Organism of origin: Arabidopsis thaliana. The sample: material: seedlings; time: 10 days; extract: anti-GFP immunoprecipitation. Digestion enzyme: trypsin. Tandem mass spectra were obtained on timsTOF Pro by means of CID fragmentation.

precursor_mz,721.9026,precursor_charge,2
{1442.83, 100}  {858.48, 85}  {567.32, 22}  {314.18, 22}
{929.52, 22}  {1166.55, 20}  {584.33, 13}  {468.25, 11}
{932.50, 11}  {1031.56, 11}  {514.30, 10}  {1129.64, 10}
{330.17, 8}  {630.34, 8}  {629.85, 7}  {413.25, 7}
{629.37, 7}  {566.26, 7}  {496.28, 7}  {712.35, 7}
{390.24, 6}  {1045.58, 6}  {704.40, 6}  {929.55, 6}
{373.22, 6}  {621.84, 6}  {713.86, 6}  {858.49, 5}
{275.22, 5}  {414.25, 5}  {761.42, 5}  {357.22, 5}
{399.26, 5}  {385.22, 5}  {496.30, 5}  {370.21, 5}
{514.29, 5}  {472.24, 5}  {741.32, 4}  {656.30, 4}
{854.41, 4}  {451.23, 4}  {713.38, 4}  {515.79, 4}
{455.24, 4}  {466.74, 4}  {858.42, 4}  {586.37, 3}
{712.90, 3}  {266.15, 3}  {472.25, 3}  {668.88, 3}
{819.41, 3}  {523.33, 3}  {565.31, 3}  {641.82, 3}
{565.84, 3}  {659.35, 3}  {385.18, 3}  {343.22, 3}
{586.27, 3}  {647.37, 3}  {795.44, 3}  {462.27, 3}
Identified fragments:
  275.22 y2 +KK
  390.24 y3 +N[+0.9840]
  647.37 y6 +GSL
  704.40 y7 +G
  761.42 y8 +G
  858.48 y9 +P
  929.52 y10 +A
  515.79 y11 2+ +T
  1129.64 y12 +V
  629.85 y13 2+ +E
  314.18 b3 +AIE
  514.29 b5 +VT
  373.22 y3-NH3
  629.37 y6-H2O
  630.34 y6-NH3
  496.28 b5-H2O
  567.32 b6-H2O
  712.90 p-H2O 2+
  713.38 p-NH3 2+
  330.17 EVT internal
  357.22 LN[+0.9840]K internal
Assignment: AIEVTAPGGGSLN[+0.9840]KK (85%)
Chemical formula: C62H107N17O22
Error: +9.0 ppm
Precursor neutral mass: 1441.791 Da
Order taken from the database: A1-I2, G10-L12